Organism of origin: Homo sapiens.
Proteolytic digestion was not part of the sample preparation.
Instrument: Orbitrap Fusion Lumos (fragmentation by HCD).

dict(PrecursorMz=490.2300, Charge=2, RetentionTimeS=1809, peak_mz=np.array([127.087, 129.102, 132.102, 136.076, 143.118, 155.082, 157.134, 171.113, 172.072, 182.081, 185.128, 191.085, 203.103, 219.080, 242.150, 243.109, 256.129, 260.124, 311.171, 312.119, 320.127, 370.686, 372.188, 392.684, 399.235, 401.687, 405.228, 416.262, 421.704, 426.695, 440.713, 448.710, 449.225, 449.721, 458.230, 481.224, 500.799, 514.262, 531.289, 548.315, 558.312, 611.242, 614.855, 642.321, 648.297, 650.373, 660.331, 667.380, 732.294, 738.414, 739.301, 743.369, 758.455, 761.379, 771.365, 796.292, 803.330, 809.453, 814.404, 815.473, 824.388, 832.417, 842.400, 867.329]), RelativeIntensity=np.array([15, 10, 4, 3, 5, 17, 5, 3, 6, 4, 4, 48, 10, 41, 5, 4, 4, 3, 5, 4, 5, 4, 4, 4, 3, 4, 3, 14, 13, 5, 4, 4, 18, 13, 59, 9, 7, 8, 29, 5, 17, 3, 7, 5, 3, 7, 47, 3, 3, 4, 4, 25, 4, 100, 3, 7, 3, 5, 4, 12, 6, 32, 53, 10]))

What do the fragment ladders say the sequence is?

The precursor m/z of 490.2300 at charge 2+ translates to a neutral mass of 978.445 Da.

For the y series, read from the C-terminus and start from water plus a proton (19.018):
y1 132.102: +113.084 = L/I
y3 416.262: +284.160 = tentatively Q + R, order unknown
y4 531.289: +115.027 = D
y5 660.331: +129.042 = E
y6 761.379: +101.048 = T
y7 832.417: +71.038 = A
Remainder from the last y ion to MH+: 147.04 = M(+15.99)

b ions: N-terminus first, starting mass one proton (1.007):
b2 219.080: +218.073 = tentatively A + M(+15.99), or M + S, order unknown
b3 320.127: +101.047 = T

Reading, N- to C-terminus: M[+15.9949]ATED(284.160 Da)L (unresolved stretches are given as masses). Any L could be I.

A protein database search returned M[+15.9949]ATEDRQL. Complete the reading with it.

284.160 Da is RQ, whose residues add up to 284.160.
Its calculated mass is 978.444 Da, and the precursor gives 978.445.

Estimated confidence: confident
Identified fragments:
mz,ion
132.102,y1
155.082,b2-CH4SO
191.085,a2
219.080,b2
242.150,y2-H2O
256.129,b3-CH4SO
320.127,b3
372.188,y6-H2O^2+
399.235,y3-NH3
416.262,y3
458.230,parent-CH4SO^2+
481.224,parent-H2O^2+
514.262,y4-NH3
531.289,y4
642.321,y5-H2O
660.331,y5
743.369,y6-H2O
761.379,y6
814.404,y7-H2O
832.417,y7